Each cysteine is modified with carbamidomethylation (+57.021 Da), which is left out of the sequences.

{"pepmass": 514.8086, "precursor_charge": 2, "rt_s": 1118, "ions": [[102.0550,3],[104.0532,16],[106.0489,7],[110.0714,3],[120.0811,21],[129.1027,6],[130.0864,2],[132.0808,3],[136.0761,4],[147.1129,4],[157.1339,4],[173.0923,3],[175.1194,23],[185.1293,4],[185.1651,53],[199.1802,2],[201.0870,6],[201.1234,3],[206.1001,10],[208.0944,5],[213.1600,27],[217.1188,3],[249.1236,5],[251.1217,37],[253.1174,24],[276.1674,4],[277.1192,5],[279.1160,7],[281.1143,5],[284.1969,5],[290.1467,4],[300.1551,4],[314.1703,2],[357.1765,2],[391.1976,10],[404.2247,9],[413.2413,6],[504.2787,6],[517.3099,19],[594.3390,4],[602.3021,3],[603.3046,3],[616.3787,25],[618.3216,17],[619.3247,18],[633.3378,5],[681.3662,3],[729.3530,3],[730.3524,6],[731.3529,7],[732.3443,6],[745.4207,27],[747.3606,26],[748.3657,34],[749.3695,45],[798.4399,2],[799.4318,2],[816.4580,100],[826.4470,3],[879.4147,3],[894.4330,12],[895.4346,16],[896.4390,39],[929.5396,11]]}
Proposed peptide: VLAEVLQTR
Posterior probability: 0.99
Could also be: none
Modifications: none | Calculated monoisotopic mass: 1027.6026 Da | Mass error: +0.1 ppm | Explained intensity: 41% | Protein: Serine hydroxymethyltransferase 2 (glyA2, Q9KMP4) | Location: 310-318 | Species: Vibrio cholerae
Ions assigned:
102.0550 → Imm-E
175.1194 → y1
185.1651 → a2
213.1600 → b2
276.1674 → y2
284.1969 → b3
300.1551 → internal AEV
314.1703 → internal LAE
404.2247 → y3
413.2413 → b4
517.3099 → y4
616.3787 → y5
745.4207 → y6
798.4399 → y7-H2O
799.4318 → y7-NH3
816.4580 → y7
929.5396 → y8
Likely co-fragmented peptide: MFENLTDR (2+, m/z 513.24): b2 279.1160, y2 290.1467, y4 504.2787, y5 618.3216, y6 747.3606, y7 894.4330

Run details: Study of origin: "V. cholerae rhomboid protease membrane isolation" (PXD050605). Species: Vibrio cholerae O1 biovar El Tor str. N16961. The sample: strain: N16961; material: membrane fraction; fraction: gel band 10. Enzyme: trypsin. MS/MS acquired on Orbitrap Fusion Lumos.